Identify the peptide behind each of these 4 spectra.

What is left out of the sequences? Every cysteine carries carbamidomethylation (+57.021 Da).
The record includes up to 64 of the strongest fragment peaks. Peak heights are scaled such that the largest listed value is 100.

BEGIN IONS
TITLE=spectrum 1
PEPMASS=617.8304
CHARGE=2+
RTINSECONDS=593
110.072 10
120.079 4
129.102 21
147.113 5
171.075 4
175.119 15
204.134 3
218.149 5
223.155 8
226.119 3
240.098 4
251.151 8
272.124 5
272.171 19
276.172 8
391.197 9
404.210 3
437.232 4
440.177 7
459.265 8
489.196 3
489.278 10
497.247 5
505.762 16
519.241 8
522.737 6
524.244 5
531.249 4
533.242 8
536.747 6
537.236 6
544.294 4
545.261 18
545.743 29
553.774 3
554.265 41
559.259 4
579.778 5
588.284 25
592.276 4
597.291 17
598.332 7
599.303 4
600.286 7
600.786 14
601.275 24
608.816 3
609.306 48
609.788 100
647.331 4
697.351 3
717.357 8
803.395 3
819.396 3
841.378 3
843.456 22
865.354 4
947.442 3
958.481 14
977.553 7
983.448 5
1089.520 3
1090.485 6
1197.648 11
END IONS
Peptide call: FKDPVKDGEAK with an M+1 precursor, 90%; alternatively KFREEEQLR, 10%
More than one sequence is compatible with the scan.
Marked peaks, assuming the first:
147.113 y1
218.149 y2
404.210 y4
519.241 y5
647.331 y6
843.456 y8
958.481 y9
276.172 b2
391.197 b3
129.102 y1-H2O
608.816 precursor-NH3²⁺
120.079 imm. F

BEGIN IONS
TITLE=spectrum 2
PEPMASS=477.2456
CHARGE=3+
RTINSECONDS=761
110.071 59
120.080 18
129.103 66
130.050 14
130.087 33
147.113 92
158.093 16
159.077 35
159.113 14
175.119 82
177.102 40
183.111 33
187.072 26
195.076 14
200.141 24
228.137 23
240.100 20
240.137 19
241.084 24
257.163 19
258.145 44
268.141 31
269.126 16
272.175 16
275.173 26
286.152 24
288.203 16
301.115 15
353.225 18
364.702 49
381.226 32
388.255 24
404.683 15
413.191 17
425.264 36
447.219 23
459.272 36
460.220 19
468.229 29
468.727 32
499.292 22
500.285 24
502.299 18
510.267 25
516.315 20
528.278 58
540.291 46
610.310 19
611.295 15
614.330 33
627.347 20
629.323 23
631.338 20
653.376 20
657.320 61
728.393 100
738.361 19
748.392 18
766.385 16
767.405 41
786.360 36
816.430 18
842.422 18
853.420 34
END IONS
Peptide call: ERLEEEQQLQK, 99%
Marked peaks:
147.113 y1
275.173 y2
388.255 y3
516.315 y4
286.152 b2
528.278 b4
657.320 b5
786.360 b6
129.103 y1-H2O
130.087 y1-NH3
257.163 y2-H2O
258.145 y2-NH3
499.292 y4-NH3
627.347 y5-NH3
268.141 b2-H2O
269.126 b2-NH3
381.226 b3-H2O
510.267 b4-H2O
500.285 a4
629.323 a5
Probable second peptide in the scan: GENLDHLR [z=2] - y1 175.119, b2 187.072, y2 288.203, b3 301.115, y3 425.264, y4 540.291, y5 653.376

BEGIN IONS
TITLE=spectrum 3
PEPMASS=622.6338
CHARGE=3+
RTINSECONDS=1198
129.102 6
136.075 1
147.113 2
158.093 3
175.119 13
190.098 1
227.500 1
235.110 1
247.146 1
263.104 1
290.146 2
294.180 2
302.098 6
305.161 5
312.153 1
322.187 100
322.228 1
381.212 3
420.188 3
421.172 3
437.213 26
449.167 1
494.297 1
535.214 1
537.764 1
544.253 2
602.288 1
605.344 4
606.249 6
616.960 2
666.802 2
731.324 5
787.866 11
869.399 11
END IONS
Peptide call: KYLEEEELQREEDR, 99%
Marked peaks:
175.119 y1
290.146 y2
537.764 y8²⁺
602.288 y9²⁺
666.802 y10²⁺
731.324 y11²⁺
787.866 y12²⁺
869.399 y13²⁺
158.093 y1-NH3
616.960 precursor-NH3³⁺
136.075 imm. Y

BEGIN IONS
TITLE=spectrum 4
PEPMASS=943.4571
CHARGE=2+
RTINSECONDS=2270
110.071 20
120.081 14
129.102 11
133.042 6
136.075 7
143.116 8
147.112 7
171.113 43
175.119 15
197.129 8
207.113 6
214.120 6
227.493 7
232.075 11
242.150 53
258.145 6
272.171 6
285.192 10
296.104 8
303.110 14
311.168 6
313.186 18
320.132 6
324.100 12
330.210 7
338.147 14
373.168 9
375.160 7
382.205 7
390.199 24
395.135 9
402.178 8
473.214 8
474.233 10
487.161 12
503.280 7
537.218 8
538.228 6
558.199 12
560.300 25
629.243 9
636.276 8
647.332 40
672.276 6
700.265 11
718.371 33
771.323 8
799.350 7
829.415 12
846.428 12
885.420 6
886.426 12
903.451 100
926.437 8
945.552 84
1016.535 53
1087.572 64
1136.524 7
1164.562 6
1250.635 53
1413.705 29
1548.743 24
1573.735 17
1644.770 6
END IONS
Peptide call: VAAACYYALGQASGLNEK, 99%
Marked peaks:
147.112 y1
390.199 y3
503.280 y4
560.300 y5
647.332 y6
718.371 y7
846.428 y8
903.451 y9
1016.535 y10
1087.572 y11
1250.635 y12
1413.705 y13
1573.735 y14
1644.770 y15
171.113 b2
242.150 b3
313.186 b4
473.214 b5
636.276 b6
799.350 b7
129.102 y1-H2O
258.145 y2-H2O
373.168 y3-NH3
829.415 y8-NH3
886.426 y9-NH3
885.420 y17-NH3²⁺
143.116 a2
285.192 a4
214.120 int AAA
232.075 int AC
296.104 int CY-CO
303.110 int AAC
324.100 int CY
395.135 int ACY
487.161 int CYY
558.199 int ACYY
133.042 imm. C(cam)
136.075 imm. Y

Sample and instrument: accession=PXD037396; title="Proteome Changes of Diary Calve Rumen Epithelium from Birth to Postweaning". The sample analysed here came from Bos taurus. The proteins underwent trypsin digestion. MS2 spectra: HCD, acquired on Q Exactive HF.